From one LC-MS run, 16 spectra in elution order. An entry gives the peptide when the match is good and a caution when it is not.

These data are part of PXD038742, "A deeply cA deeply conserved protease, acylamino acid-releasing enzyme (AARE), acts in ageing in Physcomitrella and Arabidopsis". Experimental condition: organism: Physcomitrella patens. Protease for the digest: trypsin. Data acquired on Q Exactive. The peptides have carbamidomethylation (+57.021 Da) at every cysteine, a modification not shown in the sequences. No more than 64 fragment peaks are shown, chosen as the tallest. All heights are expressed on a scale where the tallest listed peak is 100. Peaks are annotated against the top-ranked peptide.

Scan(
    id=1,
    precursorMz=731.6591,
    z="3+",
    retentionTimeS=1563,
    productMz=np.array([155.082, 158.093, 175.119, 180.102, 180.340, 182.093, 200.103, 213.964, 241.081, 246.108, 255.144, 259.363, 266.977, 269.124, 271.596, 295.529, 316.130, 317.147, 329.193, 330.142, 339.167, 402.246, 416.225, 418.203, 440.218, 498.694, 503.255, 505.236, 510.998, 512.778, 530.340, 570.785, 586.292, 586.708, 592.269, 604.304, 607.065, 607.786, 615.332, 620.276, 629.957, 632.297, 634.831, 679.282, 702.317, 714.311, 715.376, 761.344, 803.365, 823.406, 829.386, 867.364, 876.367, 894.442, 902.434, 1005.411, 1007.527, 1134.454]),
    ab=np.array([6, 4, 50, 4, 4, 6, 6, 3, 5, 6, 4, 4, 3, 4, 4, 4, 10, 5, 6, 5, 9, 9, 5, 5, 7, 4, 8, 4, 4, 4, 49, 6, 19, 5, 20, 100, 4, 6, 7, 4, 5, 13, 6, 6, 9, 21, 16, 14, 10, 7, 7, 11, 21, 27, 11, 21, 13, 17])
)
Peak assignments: 175.119: y1 +R | 329.193: y3 +GP | 416.225: y4 +S | 503.255: y5 +S | 632.297: y6 +E | 761.344: y7 +E | 876.367: y8 +D | 1005.411: y9 +E | 1134.454: y10 +E | 823.406: b7 | 894.442: b8 +A | 158.093: y1-NH3 | 255.144: y2-NH3 | 200.103: y4-NH3^2+
Likeliest peptide: KQTHAQEAYEEDEESSGPR selected as M+2, 0.99

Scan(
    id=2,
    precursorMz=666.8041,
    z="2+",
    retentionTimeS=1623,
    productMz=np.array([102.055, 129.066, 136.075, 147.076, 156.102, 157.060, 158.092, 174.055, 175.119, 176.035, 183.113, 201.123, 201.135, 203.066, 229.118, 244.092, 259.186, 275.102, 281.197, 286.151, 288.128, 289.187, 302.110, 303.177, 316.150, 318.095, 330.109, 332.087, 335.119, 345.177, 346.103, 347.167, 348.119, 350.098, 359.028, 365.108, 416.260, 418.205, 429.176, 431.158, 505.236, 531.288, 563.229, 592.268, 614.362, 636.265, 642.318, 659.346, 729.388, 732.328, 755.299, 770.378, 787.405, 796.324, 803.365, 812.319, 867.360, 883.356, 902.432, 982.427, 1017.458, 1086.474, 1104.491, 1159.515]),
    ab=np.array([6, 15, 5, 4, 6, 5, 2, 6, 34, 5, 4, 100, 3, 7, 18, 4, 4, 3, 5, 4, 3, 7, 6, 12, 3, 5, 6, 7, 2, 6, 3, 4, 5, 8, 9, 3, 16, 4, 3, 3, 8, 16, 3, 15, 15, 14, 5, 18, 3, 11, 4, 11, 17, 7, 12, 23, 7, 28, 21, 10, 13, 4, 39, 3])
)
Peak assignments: 175.119: y1 +R | 303.177: y2 +Q | 416.260: y3 +I | 531.288: y4 +D | 659.346: y5 +Q | 787.405: y6 +Q | 902.432: y7 +D | 1017.458: y8 +D | 1104.491: y9 +S | 229.118: b2 +DI | 316.150: b3 +S | 158.092: y1-NH3 | 286.151: y2-NH3 | 642.318: y5-NH3 | 770.378: y6-NH3 | 1086.474: y9-H2O | 201.123: a2 | 203.066: internal SD | 244.092: internal DQ | 318.095: internal SDD
Likeliest peptide: DISDDQQDIQR, 0.99

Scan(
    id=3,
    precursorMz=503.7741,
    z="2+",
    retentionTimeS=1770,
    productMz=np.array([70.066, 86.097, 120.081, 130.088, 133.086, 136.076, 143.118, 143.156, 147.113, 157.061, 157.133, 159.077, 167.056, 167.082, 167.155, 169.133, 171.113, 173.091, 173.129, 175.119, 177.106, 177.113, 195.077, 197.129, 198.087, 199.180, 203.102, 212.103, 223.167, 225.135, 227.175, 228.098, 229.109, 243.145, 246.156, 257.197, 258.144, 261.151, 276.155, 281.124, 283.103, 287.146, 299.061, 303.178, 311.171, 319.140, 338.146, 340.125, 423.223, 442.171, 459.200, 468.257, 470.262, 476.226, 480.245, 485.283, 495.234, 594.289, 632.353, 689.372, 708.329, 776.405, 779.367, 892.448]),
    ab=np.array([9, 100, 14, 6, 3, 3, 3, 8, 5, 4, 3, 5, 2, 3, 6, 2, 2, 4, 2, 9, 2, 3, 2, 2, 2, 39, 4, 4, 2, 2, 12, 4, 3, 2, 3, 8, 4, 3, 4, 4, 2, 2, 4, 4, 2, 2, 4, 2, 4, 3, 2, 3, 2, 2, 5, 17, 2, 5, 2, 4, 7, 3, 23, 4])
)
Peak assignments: 147.113: y1 +K | 276.155: y2 +E | 423.223: y3 +F | 480.245: y4 +G | 594.289: y5 +N | 708.329: y6 +N | 779.367: y7 +A | 892.448: y8 +L | 227.175: b2 +IL | 130.088: y1-NH3 | 258.144: y2-H2O | 199.180: a2 | 319.140: internal NGF | 86.097: imm L/I | 120.081: imm F
Likeliest peptide: ILANNGFEK selected as M+1, 0.99

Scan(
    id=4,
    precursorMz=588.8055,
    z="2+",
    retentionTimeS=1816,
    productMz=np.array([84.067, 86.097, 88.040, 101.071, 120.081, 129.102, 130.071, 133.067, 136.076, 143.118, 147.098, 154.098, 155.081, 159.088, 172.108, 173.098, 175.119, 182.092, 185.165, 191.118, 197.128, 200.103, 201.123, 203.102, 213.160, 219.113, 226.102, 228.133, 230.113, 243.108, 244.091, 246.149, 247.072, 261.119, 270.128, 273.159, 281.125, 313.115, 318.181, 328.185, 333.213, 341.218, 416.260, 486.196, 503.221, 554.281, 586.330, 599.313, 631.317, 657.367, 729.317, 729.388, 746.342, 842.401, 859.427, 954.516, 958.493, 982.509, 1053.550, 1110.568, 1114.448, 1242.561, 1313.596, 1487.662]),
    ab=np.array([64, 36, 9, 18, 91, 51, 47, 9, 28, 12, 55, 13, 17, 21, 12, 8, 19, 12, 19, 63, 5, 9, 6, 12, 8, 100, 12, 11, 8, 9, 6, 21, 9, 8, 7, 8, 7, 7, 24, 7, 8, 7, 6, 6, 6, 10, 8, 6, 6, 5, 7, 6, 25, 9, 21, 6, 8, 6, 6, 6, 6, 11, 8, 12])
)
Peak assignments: 261.119: y2 +NQ | 503.221: y4 +NQ | 631.317: y5 +K | 746.342: y6 +D | 859.427: y7 +L | 958.493: y8 +V | 219.113: b2 +FA | 318.181: b3 +V | 243.108: y2-H2O | 244.091: y2-NH3 | 486.196: y4-NH3 | 729.317: y6-NH3 | 842.401: y7-NH3 | 191.118: a2 | 328.185: internal VLD | 86.097: imm L/I | 88.040: imm D | 101.071: imm Q | 120.081: imm F
Likeliest peptide: FAVLDKNQNQ, 0.99

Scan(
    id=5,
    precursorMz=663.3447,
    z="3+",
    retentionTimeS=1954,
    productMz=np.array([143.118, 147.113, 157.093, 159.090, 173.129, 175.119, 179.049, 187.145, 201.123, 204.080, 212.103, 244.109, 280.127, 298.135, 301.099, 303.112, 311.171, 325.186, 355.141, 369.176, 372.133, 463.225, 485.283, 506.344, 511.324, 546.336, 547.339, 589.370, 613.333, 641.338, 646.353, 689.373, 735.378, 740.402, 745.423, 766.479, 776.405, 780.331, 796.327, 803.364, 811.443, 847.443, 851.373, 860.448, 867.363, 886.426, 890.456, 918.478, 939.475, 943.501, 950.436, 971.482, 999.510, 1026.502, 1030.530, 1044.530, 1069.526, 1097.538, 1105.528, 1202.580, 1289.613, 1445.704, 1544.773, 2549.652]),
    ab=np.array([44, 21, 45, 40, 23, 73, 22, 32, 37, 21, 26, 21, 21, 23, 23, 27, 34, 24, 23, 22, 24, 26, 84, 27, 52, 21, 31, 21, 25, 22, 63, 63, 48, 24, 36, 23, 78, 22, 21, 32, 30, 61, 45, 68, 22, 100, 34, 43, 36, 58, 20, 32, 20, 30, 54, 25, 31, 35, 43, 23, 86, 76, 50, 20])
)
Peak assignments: 147.113: y1 +K | 646.353: y6 | 745.423: y7 +V | 860.448: y8 +D | 613.333: b6 | 886.426: b9 +TGD | 999.510: b10 +L | 971.482: y9-NH3 | 735.378: y14-H2O^2+ | 369.176: b4-NH3
Likeliest peptide: KAGENITGDLQDVGKEGQK selected as M+1, 0.90

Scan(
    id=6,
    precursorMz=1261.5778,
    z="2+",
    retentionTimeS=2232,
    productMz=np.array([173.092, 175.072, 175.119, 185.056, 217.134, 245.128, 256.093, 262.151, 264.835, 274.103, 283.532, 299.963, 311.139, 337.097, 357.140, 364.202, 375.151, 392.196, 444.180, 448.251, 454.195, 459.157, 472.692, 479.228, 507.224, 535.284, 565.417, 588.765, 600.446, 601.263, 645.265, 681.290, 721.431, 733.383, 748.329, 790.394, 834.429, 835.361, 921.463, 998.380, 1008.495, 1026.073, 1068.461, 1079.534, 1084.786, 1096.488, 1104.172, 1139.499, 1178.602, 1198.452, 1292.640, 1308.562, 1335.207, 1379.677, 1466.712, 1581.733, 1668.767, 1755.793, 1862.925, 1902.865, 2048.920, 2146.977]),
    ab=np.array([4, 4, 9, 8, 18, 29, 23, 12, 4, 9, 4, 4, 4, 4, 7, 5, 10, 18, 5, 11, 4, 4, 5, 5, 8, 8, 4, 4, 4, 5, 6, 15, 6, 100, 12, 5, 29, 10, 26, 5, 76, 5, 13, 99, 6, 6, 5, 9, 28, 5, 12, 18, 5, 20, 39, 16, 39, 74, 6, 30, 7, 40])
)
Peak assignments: 175.119: y1 +R | 262.151: y2 +S | 448.251: y4 +SV | 535.284: y5 +S | 733.383: y7 +PT | 834.429: y8 +T | 921.463: y9 +S | 1008.495: y10 +S | 1079.534: y11 +A | 1178.602: y12 +V | 1292.640: y13 +N | 1379.677: y14 +S | 1466.712: y15 +S | 1581.733: y16 +D | 1668.767: y17 +S | 1755.793: y18 +S | 1902.865: y19 +F | 2146.977: y21 +PF | 274.103: b3 +DSA | 375.151: b4 +T | 185.056: b2-H2O | 256.093: b3-H2O | 357.140: b4-H2O | 454.195: b5-H2O | 601.263: b6-H2O | 748.329: b7-H2O | 835.361: b8-H2O | 175.072: a2 | 173.092: internal AT | 217.134: internal PF-CO | 245.128: internal PF | 392.196: internal PFF | 479.228: internal PFFS | 681.290: internal PFFSSD
Likeliest peptide: DSATPFFSSDSSNVASSTPTSSVSR selected as M+1, 0.99

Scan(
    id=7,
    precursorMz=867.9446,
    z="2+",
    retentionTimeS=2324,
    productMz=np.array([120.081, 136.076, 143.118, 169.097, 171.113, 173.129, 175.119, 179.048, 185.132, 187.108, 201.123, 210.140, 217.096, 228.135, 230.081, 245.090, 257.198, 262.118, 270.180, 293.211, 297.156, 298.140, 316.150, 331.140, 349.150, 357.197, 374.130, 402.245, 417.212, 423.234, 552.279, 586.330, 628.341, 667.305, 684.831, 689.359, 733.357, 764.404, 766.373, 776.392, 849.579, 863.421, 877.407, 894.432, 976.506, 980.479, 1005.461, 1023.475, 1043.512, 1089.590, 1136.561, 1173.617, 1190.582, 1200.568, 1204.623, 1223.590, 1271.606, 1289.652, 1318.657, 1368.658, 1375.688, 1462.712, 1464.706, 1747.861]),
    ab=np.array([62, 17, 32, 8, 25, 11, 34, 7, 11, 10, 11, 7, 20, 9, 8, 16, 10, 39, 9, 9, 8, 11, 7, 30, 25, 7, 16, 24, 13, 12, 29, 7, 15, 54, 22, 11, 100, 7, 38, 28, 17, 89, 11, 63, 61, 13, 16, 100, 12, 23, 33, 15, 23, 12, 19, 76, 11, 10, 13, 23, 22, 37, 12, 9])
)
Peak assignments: 175.119: y1 +R | 402.245: y3 +QV | 689.359: y6 +TAD | 776.392: y7 +S | 863.421: y8 +S | 976.506: y9 +L | 1089.590: y10 +L | 1204.623: y11 +D | 1318.657: y12 +N | 1375.688: y13 +G | 1462.712: y14 +S | 171.113: b2 +GI | 270.180: b3 +V | 143.118: a2 | 374.130: internal SGND
Likeliest peptide: GIVSGNDLLSSTADQVR selected as M+3, 0.90

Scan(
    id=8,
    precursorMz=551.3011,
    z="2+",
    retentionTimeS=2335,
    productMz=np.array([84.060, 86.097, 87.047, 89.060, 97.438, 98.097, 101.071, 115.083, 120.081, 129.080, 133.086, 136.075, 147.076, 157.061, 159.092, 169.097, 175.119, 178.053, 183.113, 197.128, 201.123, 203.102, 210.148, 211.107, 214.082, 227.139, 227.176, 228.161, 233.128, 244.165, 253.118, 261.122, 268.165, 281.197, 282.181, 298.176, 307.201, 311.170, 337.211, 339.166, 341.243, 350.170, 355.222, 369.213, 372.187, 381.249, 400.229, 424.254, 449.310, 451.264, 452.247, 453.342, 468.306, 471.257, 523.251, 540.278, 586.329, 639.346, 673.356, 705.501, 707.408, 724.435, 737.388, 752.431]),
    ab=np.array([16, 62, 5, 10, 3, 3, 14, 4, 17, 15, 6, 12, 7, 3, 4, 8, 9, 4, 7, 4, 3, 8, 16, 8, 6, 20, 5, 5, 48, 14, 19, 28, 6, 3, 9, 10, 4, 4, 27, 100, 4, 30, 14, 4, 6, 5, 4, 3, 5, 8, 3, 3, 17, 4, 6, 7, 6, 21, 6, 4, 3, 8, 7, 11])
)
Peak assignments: 253.118: y2 +YA | 350.170: y3 +P | 197.128: b2 +VP | 268.165: b3 +A | 381.249: b4 +I | 639.346: b7 +SNG | 752.431: b8 +L | 724.435: a8 | 282.181: internal PAI | 369.213: internal PAIS | 372.187: internal ISNG | 540.278: internal PAISNG | 86.097: imm L/I | 136.075: imm Y
Likeliest peptide: VPAISNGLPYA, 0.99

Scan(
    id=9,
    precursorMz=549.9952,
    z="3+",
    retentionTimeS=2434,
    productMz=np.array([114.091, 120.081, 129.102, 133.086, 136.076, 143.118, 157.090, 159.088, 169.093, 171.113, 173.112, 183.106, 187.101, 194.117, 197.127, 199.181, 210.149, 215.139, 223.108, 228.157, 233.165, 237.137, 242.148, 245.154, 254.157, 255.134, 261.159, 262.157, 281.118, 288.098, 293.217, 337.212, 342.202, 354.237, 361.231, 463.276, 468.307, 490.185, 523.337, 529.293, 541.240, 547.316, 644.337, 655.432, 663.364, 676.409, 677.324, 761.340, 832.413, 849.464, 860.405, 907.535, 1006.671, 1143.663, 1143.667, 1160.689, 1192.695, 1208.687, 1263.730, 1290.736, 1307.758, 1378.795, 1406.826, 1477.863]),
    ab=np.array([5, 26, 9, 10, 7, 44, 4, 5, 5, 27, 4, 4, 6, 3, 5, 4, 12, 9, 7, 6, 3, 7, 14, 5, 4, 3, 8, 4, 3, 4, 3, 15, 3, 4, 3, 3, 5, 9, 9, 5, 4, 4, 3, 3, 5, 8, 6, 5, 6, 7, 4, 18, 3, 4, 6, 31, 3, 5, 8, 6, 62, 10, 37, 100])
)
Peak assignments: 215.139: y2 +PV | 907.535: y9 | 1160.689: y11 +PR | 1307.758: y12 +F | 1406.826: y13 +V | 1477.863: y14 +A | 171.113: b2 +AV | 242.148: b3 +A | 197.127: y2-H2O | 1143.663: y11-NH3 | 1290.736: y12-NH3 | 143.118: a2 | 120.081: imm F
Likeliest peptide: AVAVFPRPTAGPLRPV, 0.65

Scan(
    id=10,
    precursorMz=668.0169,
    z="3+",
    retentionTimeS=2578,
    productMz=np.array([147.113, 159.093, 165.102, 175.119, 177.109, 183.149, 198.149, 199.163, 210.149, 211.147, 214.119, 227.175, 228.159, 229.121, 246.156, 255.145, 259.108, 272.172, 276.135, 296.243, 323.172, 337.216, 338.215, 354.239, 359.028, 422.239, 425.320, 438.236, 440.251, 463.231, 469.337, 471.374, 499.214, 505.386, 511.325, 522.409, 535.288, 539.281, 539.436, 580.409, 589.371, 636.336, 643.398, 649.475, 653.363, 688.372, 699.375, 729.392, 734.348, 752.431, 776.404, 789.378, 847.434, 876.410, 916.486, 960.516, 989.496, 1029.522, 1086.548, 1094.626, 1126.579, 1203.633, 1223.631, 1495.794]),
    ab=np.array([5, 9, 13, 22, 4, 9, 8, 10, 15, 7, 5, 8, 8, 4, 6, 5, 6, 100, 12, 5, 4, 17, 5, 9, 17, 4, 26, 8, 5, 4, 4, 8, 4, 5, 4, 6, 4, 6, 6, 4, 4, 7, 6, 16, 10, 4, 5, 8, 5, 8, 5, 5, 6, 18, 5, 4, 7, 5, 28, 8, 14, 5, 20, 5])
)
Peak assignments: 175.119: y1 +R | 272.172: y2 +P | 734.348: y6 | 847.434: y7 +L | 960.516: y8 +I | 1203.633: y10 +KD | 699.375: y12^2+ +PP | 276.135: b2 +FQ | 255.145: y2-NH3 | 259.108: b2-NH3 | 438.236: internal PPKD | 535.288: internal PPPKD
Likeliest peptide: FQQTPPPKDILEAFDPR selected as M+3, 0.99

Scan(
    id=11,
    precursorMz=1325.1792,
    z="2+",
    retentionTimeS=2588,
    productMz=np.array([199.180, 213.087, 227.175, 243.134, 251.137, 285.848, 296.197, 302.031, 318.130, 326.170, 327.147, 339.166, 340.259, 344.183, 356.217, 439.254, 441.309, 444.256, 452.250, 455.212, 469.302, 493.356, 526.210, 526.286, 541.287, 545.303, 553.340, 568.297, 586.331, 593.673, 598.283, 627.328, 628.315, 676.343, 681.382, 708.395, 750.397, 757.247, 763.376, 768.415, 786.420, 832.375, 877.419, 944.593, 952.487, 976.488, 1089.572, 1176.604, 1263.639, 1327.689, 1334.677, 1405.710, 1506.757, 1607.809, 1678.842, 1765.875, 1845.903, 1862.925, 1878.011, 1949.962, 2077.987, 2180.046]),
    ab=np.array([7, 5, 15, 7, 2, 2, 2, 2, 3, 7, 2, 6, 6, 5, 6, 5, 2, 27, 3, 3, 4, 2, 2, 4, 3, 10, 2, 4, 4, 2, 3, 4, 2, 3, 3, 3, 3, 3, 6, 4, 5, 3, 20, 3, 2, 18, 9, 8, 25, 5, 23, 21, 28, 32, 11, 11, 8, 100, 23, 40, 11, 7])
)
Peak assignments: 444.256: y4 | 545.303: y5 +T | 676.343: y6 +M | 763.376: y7 +S | 877.419: y8 +N | 976.488: y9 +V | 1089.572: y10 +L | 1176.604: y11 +S | 1263.639: y12 +S | 1334.677: y13 +A | 1405.710: y14 +A | 1506.757: y15 +T | 1607.809: y16 +T | 1678.842: y17 +A | 1765.875: y18 +S | 1862.925: y19 +P | 1949.962: y20 +S | 2180.046: y22 +TE | 227.175: b2 +LL | 340.259: b3 +L | 469.302: b4 +E | 786.420: b7 +TES | 1845.903: y19-NH3 | 681.382: b6-H2O | 768.415: b7-H2O | 199.180: a2 | 441.309: a4 | 243.134: internal LE | 318.130: internal TES | 326.170: internal LET-H2O | 344.183: internal LET | 356.217: internal LLE
Likeliest peptide: LLLETESPSATTAASSLVNSMTPTAR selected as M+1, 0.99

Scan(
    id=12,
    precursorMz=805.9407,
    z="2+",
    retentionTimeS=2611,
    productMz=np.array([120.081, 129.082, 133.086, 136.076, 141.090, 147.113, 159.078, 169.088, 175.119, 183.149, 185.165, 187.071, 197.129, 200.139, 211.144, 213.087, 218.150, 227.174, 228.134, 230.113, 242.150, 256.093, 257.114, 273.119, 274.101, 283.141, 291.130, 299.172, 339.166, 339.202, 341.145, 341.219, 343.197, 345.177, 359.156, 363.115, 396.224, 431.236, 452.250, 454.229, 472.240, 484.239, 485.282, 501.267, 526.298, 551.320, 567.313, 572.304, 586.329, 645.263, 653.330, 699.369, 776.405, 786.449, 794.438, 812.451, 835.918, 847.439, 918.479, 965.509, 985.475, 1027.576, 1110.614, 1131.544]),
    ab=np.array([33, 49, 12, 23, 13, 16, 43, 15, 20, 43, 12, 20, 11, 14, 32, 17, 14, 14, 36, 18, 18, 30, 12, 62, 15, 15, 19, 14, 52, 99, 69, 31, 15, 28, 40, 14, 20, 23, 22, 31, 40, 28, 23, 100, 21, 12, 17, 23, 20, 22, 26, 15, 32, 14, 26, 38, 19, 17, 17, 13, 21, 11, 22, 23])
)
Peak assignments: 291.130: y3 +QGS | 501.267: y5 +PL | 572.304: y6 +A | 359.156: b3 +ETQ | 472.240: b4 +L | 699.369: b6 +IN | 812.451: b7 +I | 1110.614: b10 +INA | 273.119: y3-H2O | 274.101: y3-NH3 | 484.239: y5-NH3 | 213.087: b2-H2O | 341.145: b3-H2O | 454.229: b4-H2O | 567.313: b5-H2O | 794.438: b7-H2O | 283.141: internal NAP | 299.172: internal INA | 339.202: internal PLQ | 341.219: internal LIN | 343.197: internal TQL | 396.224: internal INAP
Likeliest peptide: ETQLINIINAPLQGS, 0.99

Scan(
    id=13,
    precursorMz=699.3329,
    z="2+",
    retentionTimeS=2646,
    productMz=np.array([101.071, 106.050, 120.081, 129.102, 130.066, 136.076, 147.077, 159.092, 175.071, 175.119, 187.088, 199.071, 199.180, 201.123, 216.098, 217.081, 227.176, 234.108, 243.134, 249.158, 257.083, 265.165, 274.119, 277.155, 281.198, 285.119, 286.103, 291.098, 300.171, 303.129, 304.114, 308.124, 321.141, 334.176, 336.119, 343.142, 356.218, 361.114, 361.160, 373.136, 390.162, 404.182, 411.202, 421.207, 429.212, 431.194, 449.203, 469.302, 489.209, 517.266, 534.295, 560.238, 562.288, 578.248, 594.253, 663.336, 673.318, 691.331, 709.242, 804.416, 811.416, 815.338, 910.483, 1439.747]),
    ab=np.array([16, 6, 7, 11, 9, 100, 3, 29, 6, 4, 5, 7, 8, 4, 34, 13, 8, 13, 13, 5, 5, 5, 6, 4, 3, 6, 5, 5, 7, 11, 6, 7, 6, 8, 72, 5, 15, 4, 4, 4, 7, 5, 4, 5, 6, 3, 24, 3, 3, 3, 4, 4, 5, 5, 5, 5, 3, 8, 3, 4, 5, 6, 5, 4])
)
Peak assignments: 106.050: y1 +S | 234.108: y2 +Q | 321.141: y3 +S | 594.253: y5 +WS | 336.119: b3 +DGY | 449.203: b4 +L | 562.288: b5 +I | 691.331: b6 +E | 804.416: b7 +L | 216.098: y2-H2O | 217.081: y2-NH3 | 303.129: y3-H2O | 304.114: y3-NH3 | 390.162: y4-H2O | 431.194: b4-H2O | 673.318: b6-H2O | 308.124: a3 | 421.207: a4 | 534.295: a5 | 663.336: a6 | 147.077: internal SS-CO | 175.071: internal SS | 199.180: internal LI-CO | 227.176: internal LI | 243.134: internal IE | 249.158: internal YL-CO | 274.119: internal WS | 277.155: internal YL | 300.171: internal LW | 334.176: internal GYL | 356.218: internal LIE | 411.202: internal ELW-H2O | 429.212: internal ELW | 469.302: internal LIEL | 489.209: internal WSSQ | 101.071: imm Q | 136.076: imm Y | 159.092: imm W
Likeliest peptide: DGYLIELWSSQS, 0.99

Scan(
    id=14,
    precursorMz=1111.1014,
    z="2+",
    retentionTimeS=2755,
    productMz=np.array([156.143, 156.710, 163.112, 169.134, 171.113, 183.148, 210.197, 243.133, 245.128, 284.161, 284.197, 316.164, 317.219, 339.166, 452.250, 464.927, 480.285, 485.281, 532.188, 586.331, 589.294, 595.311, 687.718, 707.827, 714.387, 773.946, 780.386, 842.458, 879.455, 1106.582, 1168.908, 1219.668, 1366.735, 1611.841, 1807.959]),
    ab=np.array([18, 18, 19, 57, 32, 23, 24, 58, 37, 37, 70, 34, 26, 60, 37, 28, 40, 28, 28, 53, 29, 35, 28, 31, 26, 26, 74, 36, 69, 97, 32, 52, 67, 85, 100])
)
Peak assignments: 317.219: y3 +VAK | 480.285: y4 +Y | 595.311: y5 +D | 780.386: y7 +NA | 879.455: y8 +V | 1106.582: y10 +NL | 1219.668: y11 +I | 1366.735: y12 +F | 1611.841: y15 +SSA | 1807.959: y17 +PV | 171.113: b2 +GL | 284.197: b3 +I | 243.133: internal IE | 284.161: internal PVS
Likeliest peptide: GLIEPVSSAFINLVNADYVAK selected as M+1, 0.99

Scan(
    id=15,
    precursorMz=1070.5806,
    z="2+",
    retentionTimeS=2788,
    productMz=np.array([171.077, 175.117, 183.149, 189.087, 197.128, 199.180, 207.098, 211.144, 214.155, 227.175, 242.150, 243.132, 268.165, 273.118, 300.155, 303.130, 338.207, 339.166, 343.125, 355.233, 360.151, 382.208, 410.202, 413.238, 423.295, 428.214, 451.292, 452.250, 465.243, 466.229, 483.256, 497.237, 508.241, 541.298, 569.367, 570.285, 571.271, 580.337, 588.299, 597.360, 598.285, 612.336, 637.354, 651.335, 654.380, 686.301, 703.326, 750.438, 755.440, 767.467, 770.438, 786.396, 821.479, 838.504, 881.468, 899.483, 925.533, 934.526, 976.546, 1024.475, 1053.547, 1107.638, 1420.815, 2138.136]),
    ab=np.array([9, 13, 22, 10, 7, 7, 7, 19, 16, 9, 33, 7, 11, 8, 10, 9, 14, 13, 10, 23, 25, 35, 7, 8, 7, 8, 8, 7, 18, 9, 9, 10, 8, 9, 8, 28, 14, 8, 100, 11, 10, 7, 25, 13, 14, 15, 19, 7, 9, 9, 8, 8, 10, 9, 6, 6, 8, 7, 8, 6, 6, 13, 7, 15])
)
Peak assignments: 207.098: y2 +TS | 588.299: y6 | 703.326: y7 +D | 242.150: b2 +QI | 355.233: b3 +L | 597.360: b5 +LE | 654.380: b6 +G | 767.467: b7 +L | 838.504: b8 +A | 925.533: b9 +S | 189.087: y2-H2O | 303.130: y3-H2O | 360.151: y4-H2O | 570.285: y6-H2O | 571.271: y6-NH3 | 686.301: y7-NH3 | 338.207: b3-NH3 | 451.292: b4-NH3 | 580.337: b5-NH3 | 637.354: b6-NH3 | 750.438: b7-NH3 | 821.479: b8-NH3 | 1107.638: b11-H2O | 1420.815: b14-NH3 | 214.155: a2 | 569.367: a5 | 183.149: internal PL-CO | 199.180: internal IL-CO | 211.144: internal PL | 227.175: internal IL | 243.132: internal LE | 268.165: internal PLG | 273.118: internal GNT | 300.155: internal LEG | 382.208: internal PLGN | 413.238: internal LLEG | 428.214: internal QLAD | 483.256: internal PLGNT
Likeliest peptide: QILLEGLASSLQLADPLGNTS, 0.99

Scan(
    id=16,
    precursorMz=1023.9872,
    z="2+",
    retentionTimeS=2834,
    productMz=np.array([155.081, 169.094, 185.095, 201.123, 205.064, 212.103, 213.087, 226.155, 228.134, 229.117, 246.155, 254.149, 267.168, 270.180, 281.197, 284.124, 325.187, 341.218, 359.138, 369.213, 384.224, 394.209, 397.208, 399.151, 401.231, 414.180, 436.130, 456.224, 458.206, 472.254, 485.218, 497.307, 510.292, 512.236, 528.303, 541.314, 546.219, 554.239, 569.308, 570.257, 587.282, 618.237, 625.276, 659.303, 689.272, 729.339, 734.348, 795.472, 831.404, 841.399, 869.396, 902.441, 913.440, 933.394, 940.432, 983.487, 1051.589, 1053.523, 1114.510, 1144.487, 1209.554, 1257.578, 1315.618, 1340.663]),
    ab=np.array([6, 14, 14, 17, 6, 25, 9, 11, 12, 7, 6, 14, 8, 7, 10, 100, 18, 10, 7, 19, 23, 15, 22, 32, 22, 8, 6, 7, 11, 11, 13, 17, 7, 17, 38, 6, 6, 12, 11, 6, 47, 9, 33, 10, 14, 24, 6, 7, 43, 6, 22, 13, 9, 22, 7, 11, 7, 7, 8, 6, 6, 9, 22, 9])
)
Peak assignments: 528.303: y5 | 205.064: b2 +GM(+15.99) | 359.138: b4 +PG | 458.206: b5 +V | 618.237: b6 +C | 689.272: b7 +A | 933.394: b9 +PF | 1144.487: b11 +PN | 1257.578: b12 +I | 510.292: y5-H2O | 394.209: b5-CH4SO | 554.239: b6-CH4SO | 625.276: b7-CH4SO | 869.396: b9-CH4SO
Likeliest peptide: GM(+15.99)PGVCAPFPNIFDPADLL, 0.85